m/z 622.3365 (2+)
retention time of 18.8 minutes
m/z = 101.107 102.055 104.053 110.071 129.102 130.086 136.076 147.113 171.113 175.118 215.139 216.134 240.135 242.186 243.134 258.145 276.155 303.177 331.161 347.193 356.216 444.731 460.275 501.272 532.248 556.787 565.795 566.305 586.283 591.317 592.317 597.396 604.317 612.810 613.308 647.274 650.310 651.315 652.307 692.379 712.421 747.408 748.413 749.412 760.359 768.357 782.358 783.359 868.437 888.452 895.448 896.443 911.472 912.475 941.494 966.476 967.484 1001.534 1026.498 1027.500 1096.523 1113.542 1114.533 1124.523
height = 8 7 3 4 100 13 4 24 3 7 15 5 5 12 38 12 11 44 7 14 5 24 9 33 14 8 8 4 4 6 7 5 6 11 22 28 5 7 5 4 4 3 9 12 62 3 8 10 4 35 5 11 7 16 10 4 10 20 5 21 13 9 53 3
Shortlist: {"LEIKLDNDQR": "99%"}
Modifications: none; Chemical formula: C52H90N16O19; Explained intensity: 44%; Bonds covered: 8 of 9; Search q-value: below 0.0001; Source protein: Non-specific serine/threonine protein kinase (Amuc_1769, B2UMN1)
Identified fragments:
101.107	imm. K
102.055	imm. E
175.118	y1+
215.139	a2+
242.186	internal-IK
243.134	b2+
303.177	y2+
356.216	b3+
444.731	y7++
501.272	y8++
532.248	y4+
556.787	y9-H2O++
565.795	y9++
597.396	b5+
647.274	y5+
712.421	b6+
760.359	y6+
888.452	y7+
941.494	b8+
1001.534	y8+
Further peaks fit a co-eluting peptide: KSDYGVMLAEK/2 at m/z 620.82, with y1+ 147.113, b2+ 216.134, y2+ 276.155, b3+ 331.161, y3+ 347.193, y4+ 460.275, y5+ 591.317, b6+ 650.310, y7+ 747.408

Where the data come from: Species: Akkermansia muciniphila ATCC BAA-835. Conditions of this sample: strain: MucT (ATCC BAA-835); material: cells; medium: basal medium; treatment: vehicle control; time: 12 h. enzyme=trypsin. For these measurements the instrument was Orbitrap Exploris 480 and fragmentation was done by HCD.